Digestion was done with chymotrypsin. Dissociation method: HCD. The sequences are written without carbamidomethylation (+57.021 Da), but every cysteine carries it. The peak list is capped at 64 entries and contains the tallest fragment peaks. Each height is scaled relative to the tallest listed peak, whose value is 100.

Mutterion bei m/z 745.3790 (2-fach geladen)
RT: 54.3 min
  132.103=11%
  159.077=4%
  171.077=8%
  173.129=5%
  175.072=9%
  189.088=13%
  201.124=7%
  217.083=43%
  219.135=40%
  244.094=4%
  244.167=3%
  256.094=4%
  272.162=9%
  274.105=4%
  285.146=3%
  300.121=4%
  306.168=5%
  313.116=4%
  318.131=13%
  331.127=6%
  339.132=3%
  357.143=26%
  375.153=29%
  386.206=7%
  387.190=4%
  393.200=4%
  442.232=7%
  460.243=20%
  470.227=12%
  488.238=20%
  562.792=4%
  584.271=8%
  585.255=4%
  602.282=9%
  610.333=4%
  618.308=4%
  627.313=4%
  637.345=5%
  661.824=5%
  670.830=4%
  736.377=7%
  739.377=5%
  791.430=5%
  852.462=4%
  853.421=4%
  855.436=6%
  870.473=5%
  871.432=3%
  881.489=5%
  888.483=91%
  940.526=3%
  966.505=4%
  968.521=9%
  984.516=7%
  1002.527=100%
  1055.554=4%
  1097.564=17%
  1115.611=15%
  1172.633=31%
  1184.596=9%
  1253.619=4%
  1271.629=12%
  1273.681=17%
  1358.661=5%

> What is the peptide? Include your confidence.
TDTGINPRIESSSL (prob. 99%)

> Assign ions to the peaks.
132.103 = y1 | 159.077 = TG internal | 175.072 = SS internal | 189.088 = a2 | 201.124 = y2-H2O | 217.083 = b2 | 219.135 = y2 | 256.094 = DTG-H2O internal | 272.162 = TGI internal | 274.105 = DTG internal | 300.121 = b3-H2O | 306.168 = y3 | 318.131 = b3 | 357.143 = b4-H2O | 375.153 = b4 | 386.206 = TGIN internal | 387.190 = DTGI internal | 393.200 = y4 | 460.243 = a5 | 470.227 = b5-H2O | 488.238 = b5 | 584.271 = b6-H2O | 585.255 = b6-NH3 | 602.282 = b6 | 627.313 = b12-H2O 2+ | 637.345 = y12 2+ | 670.830 = b13-H2O 2+ | 736.377 = prec-H2O 2+ | 791.430 = y7 | 855.436 = b8 | 870.473 = y8-H2O | 888.483 = y8 | 940.526 = a9 | 968.521 = b9 | 984.516 = y9-H2O | 1002.527 = y9 | 1097.564 = b10 | 1115.611 = y10 | 1172.633 = y11 | 1184.596 = b11 | 1253.619 = b12-H2O | 1271.629 = b12 | 1273.681 = y12 | 1358.661 = b13